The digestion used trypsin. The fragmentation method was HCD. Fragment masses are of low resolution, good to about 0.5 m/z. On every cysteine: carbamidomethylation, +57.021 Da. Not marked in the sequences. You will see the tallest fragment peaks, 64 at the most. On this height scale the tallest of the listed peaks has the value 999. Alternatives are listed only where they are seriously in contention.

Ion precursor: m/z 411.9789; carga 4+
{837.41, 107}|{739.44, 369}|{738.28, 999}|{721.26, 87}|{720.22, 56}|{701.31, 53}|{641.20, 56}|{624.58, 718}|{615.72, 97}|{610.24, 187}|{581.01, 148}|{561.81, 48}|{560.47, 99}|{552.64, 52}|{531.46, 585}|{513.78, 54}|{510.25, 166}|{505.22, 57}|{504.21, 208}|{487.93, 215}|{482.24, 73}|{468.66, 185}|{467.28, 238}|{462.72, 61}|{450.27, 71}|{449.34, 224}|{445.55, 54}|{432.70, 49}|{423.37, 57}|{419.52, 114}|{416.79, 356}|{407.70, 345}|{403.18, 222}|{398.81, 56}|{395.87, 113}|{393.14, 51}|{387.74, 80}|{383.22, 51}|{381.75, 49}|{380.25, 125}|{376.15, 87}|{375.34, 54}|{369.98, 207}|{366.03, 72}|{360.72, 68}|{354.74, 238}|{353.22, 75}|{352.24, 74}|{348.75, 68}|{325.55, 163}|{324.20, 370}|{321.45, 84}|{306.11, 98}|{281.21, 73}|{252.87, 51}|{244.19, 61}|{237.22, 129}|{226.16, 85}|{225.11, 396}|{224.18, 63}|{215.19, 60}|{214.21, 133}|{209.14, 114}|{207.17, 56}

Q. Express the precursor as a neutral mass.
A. 1643.886 Da. Working: subtract the proton mass 1.00728 from the m/z, then multiply by 4.

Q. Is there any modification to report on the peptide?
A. Modifications to report: none.

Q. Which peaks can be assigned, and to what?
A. y3(2+) (209.14); a2 (214.21); b2-NH3 (225.11); y8(3+) (325.55); y9(3+) (354.74); y10(3+) (387.74); b8-H2O(2+) (395.87); precursor-H2O(4+) (407.70); y11(3+) (416.79); y7(2+) (419.52); y13(3+) (468.66); y8(2+) (487.93); y4 (504.21); y4+i (505.22); y9(2+) (531.46); y10(2+) (581.01); y11(2+) (624.58); y5 (641.20); y6-H2O (720.22); y6-NH3 (721.26); y6 (738.28); y6+i (739.44); y7 (837.41)

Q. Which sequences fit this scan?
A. QIGVSVSHVPHSNRK (99%)

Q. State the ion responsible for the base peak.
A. m/z: 738.28 | Ion: y6 | Description: the last 6 residues (PHSNRK), charge 1+

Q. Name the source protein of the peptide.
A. Uncharacterized protein YqaP (yqaP, P45913), residues 16 to 30.

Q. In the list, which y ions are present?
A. y3, y4, y5, y6, y7, y8, y9, y10, y11 and y13.

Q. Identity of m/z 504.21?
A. m/z 504.21 = y4; the last 4 residues (SNRK), charge 1+.